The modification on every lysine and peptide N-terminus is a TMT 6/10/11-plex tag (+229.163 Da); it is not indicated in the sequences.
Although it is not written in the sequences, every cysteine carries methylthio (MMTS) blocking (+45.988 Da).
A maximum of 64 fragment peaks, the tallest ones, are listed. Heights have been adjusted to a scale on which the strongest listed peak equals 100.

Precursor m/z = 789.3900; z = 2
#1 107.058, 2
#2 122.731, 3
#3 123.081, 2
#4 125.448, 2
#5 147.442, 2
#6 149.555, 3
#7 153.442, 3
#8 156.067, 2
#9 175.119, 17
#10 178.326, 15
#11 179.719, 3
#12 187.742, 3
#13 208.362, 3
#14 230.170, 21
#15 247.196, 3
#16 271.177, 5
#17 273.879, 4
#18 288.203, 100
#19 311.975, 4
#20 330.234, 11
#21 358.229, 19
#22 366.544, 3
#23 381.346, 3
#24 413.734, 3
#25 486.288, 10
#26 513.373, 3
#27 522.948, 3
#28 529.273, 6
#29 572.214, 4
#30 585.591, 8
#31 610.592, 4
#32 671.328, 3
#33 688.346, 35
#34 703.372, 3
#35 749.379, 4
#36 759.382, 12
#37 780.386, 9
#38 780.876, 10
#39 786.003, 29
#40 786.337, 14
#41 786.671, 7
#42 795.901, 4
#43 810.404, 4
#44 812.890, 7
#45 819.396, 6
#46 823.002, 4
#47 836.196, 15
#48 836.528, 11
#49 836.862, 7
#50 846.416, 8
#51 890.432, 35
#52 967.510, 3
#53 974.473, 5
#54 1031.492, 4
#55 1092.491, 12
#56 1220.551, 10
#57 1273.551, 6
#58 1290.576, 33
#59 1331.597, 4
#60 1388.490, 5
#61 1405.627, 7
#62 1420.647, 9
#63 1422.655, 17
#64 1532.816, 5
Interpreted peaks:
175.119  y1 +R
288.203  y2 +L
819.396  y8
890.432  y9 +A
1092.491  y11 +SD
1220.551  y12 +Q
358.229  b1 +Q
486.288  b2 +Q
688.346  b4 +SD
759.382  b5 +A
846.416  b6 +S
974.473  b7 +Q
1031.492  b8 +G
1290.576  b11 +SGD
271.177  y2-NH3
529.273  y5-H2O
1273.551  b11-NH3
330.234  a1
780.386  precursor-H2O²⁺
780.876  precursor-NH3²⁺
230.170  intact tag
Shortlist: {"QQSDASQGSGDLR": "99%"}
Formula: C59[13C]4H105N20[15N]O26 | Theoretical neutral mass: 1576.7644 Da | Mass error: +0.7 ppm | Bond coverage: 9 of 12 | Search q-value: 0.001 | Measured neutral mass: 1576.765 Da | Order not shown by the fragments: S3-D4, S9-D11

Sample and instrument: The sample was sourced from Mus musculus. Experimental condition: strain: C57BL/6J; material: quadriceps muscle; extract: TiO2 phosphopeptide enrichment (acetyl-lysine flow-through); sex: male; mixed groups: young, aged, aged + Corylin, pooled reference. Proteins were proteolysed with trypsin. The measurements were made on Orbitrap Fusion Lumos.